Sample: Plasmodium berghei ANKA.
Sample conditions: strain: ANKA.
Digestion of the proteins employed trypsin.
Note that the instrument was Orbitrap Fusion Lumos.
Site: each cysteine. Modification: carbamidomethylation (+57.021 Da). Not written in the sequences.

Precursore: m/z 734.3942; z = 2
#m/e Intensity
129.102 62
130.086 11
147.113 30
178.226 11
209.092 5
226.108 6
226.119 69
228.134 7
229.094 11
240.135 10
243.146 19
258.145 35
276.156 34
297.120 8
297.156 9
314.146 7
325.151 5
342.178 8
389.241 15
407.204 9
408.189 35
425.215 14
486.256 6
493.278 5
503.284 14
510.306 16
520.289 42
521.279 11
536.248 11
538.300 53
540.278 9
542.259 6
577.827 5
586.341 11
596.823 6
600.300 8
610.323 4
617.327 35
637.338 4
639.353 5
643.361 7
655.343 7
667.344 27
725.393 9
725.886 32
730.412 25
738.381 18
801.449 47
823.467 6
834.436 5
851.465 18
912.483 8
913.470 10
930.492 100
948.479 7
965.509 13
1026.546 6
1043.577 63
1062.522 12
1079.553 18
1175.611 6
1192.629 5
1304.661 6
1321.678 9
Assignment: [Gln->pyro-Glu]-QANKLEAINNLEK
Estimated confidence: almost certain, 99%
Modifications: cyclisation to pyroglutamate on the N-terminus
Formula: C63H106N18O22
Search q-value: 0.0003
Protein: Glideosome-associated connector (PBANKA_1137800, A0A509APX7)
Organism: Plasmodium berghei
Measured neutral mass: 1466.774 Da
Order not shown by the fragments: Q1-A2
Fragment assignments:
147.113  y1 +K
276.156  y2 +E
389.241  y3 +L
503.284  y4 +N
617.327  y5 +N
730.412  y6 +I
801.449  y7 +A
930.492  y8 +E
1043.577  y9 +L
586.341  y10++ +K
643.361  y11++ +N
297.120  b3 +[Gln->pyro-Glu]-QAN
425.215  b4 +K
538.300  b5 +L
667.344  b6 +E
738.381  b7 +A
851.465  b8 +I
965.509  b9 +N
1079.553  b10 +N
540.278  b10++
1192.629  b11 +L
596.823  b11++
1321.678  b12 +E
129.102  y1-H2O
130.086  y1-NH3
258.145  y2-H2O
486.256  y4-NH3
600.300  y5-NH3
912.483  y8-H2O
913.470  y8-NH3
1026.546  y9-NH3
577.827  y10-NH3++
407.204  b4-H2O
408.189  b4-NH3
520.289  b5-H2O
521.279  b5-NH3
834.436  b8-NH3
948.479  b9-NH3
1062.522  b10-NH3
1175.611  b11-NH3
1304.661  b12-NH3
510.306  a5
823.467  a8
725.393  parent-H2O++
725.886  parent-NH3++
228.134  internal IN
229.094  internal NN
243.146  internal NK
342.178  internal INN